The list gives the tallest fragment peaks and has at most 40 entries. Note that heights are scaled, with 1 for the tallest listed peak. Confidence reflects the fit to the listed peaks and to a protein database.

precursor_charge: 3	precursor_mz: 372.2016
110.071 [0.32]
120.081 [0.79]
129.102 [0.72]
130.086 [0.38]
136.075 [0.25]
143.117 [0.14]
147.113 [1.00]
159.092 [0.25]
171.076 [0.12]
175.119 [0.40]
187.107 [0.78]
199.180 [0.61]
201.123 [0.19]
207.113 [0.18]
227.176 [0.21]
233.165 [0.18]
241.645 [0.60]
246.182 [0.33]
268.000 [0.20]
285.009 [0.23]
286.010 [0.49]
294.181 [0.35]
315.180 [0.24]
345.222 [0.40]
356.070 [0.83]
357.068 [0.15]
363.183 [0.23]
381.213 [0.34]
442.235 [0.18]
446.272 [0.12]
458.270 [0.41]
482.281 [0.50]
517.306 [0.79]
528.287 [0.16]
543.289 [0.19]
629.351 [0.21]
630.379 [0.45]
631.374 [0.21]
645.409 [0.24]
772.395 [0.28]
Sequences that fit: {"DVKPDQWVK": "high"}
Mods: none | Elemental formula: C51H79N13O15 | Theoretical neutral mass: 1113.5819 Da | Precursor mass error: +1.0 ppm | Bonds covered: 3 of 8 | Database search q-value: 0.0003 | Protein match: Aminopeptidase (NPEPPS, E1BP91) | Taxon: Bos taurus | Residues whose order the peaks leave open: D1-K3, P4-W7
Marked peaks:
110.071 [0.32] = ?
120.081 [0.79] = ?
129.102 [0.72] = y1-H2O
130.086 [0.38] = y1-NH3
136.075 [0.25] = ?
143.117 [0.14] = ?
147.113 [1.00] = y1
159.092 [0.25] = immonium W
171.076 [0.12] = ?
175.119 [0.40] = ?
187.107 [0.78] = a2
199.180 [0.61] = ?
201.123 [0.19] = ?
207.113 [0.18] = ?
227.176 [0.21] = ?
233.165 [0.18] = ?
241.645 [0.60] = ?
246.182 [0.33] = y2
268.000 [0.20] = ?
285.009 [0.23] = ?
286.010 [0.49] = ?
294.181 [0.35] = ?
315.180 [0.24] = ?
345.222 [0.40] = ?
356.070 [0.83] = ?
357.068 [0.15] = ?
363.183 [0.23] = ?
381.213 [0.34] = ?
442.235 [0.18] = y7-NH3++
446.272 [0.12] = ?
458.270 [0.41] = ?
482.281 [0.50] = ?
517.306 [0.79] = ?
528.287 [0.16] = ?
543.289 [0.19] = y4-NH3
629.351 [0.21] = ?
630.379 [0.45] = ?
631.374 [0.21] = ?
645.409 [0.24] = ?
772.395 [0.28] = y6

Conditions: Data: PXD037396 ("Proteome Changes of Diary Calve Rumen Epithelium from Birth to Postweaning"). Material from Bos taurus was analysed. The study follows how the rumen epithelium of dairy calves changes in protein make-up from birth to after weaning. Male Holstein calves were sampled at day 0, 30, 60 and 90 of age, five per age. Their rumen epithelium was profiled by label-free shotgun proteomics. Conditions of this sample: strain: Holstein; material: rumen epithelium. Proteins were subjected to digestion with trypsin. MS/MS on Q Exactive HF, fragmentation by HCD.